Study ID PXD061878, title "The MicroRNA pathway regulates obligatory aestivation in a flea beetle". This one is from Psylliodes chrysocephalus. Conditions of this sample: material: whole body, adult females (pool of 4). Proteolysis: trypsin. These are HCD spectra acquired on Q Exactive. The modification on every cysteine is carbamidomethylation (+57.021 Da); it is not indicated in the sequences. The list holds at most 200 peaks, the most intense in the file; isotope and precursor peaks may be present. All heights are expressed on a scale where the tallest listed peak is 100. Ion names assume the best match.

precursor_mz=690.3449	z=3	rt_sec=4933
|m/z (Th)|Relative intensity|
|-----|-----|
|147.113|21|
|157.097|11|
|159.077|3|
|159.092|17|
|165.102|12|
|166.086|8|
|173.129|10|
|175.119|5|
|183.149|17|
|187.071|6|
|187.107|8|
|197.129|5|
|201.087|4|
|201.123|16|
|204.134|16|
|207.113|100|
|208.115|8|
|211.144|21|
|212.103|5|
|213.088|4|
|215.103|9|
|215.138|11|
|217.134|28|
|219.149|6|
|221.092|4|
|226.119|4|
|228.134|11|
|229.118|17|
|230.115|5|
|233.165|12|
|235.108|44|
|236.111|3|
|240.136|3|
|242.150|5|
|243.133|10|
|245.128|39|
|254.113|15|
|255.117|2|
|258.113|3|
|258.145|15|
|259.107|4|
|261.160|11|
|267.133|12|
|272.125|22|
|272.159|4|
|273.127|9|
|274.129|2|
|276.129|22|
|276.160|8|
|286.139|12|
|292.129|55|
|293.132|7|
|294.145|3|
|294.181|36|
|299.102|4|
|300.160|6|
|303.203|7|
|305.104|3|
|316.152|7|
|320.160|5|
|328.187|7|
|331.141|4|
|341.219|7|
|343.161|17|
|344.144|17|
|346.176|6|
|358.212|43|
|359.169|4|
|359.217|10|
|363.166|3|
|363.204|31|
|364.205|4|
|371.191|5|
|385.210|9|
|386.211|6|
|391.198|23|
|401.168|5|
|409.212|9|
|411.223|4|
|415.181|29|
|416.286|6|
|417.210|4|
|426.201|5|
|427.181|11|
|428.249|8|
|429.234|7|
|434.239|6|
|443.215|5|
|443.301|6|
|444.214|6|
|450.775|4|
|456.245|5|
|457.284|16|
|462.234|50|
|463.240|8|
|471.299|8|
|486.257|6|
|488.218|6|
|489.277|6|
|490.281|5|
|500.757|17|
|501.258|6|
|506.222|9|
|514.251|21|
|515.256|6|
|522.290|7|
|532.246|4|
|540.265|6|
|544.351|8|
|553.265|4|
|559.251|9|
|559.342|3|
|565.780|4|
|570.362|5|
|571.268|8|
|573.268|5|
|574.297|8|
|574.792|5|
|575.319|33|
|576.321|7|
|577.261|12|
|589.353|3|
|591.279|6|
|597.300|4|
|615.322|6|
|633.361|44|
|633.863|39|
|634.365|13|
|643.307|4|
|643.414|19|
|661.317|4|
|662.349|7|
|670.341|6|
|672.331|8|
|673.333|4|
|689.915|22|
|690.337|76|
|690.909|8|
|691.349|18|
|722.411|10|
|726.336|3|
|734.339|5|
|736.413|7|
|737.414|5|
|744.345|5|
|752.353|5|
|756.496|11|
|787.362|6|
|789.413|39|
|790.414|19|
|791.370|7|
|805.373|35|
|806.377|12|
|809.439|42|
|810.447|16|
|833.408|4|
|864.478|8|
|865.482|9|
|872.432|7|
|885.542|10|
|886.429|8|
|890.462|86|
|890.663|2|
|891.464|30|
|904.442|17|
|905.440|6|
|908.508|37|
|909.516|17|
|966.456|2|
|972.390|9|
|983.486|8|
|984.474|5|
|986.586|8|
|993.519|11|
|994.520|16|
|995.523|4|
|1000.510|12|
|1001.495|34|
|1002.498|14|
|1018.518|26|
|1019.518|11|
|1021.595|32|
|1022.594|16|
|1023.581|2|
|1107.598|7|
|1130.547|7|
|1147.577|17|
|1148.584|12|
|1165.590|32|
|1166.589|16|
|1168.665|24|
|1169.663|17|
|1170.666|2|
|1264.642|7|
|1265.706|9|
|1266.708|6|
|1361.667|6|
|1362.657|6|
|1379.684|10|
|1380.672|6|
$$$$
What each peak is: 147.113 y1, 575.319 y4, 789.413 y6, 890.462 y7, 1018.518 y8, 1165.590 y9, 235.108 b2, 292.129 b3, 391.198 b4, 462.234 b5, 577.261 b6, 805.373 b8, 904.442 b9, 1379.684 b13, 258.145 y2-H2O, 1000.510 y8-H2O, 1001.495 y8-NH3, 500.757 y8-H2O^2, 1147.577 y9-H2O, 574.297 y9-H2O^2, 559.251 b6-H2O, 672.331 b7-H2O, 787.362 b8-H2O, 886.429 b9-H2O, 1361.667 b13-H2O, 1362.657 b13-NH3, 207.113 a2, 363.204 a4, 434.239 a5, 157.097 GV internal, 159.077 AD-CO internal, 173.129 TV-CO internal, 187.071 AD internal, 187.107 DV-CO internal, 201.123 TV internal, 212.103 QT-H2O internal, 215.103 DV internal, 221.092 YG internal, 228.134 GVA internal, 229.118 DI internal, 230.115 QT internal, 286.139 VAD internal, 316.152 TVD internal, 320.160 YGV internal, 328.187 IDV internal, 343.161 GVAD internal, 344.144 DID internal, 415.181 ADID internal, 429.234 TVDL internal, 443.215 DIDV internal, 159.092 Imm-W, 208.115 a2+i, 236.111 b2+i, 293.132 b3+i, 364.205 a4+i, 463.240 b5+i, 501.258 y8-H2O^2+i, 576.321 y4+i, 673.333 b7-H2O+i, 790.414 y6+i, 806.377 b8+i, 891.464 y7+i, 905.440 b9+i, 1002.498 y8-NH3+i, 1019.518 y8+i, 1148.584 y9-H2O+i, 1166.589 y9+i
Possible sequences:
1. AYGVADIDVFQTVDLWEK (99%)
Theoretical neutral mass: 2068.0153 Da
Mass error: -1.2 ppm
Intensity explained: 46%
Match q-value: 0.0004
From protein: Calponin-homology (CH) domain-containing protein (PSYICH_LOCUS7591, A0A9P0CUG5)
Probably mixed in: IPFLVSSILDFK, 2+, precursor 689.90. Ions: 211.144 b2, 294.181 y2, 358.212 b3, 471.299 b4, 522.290 y4, 570.362 b5, 722.411 y6, 809.439 y7, 908.508 y8, 1021.595 y9, 1168.665 y10, 1265.706 y11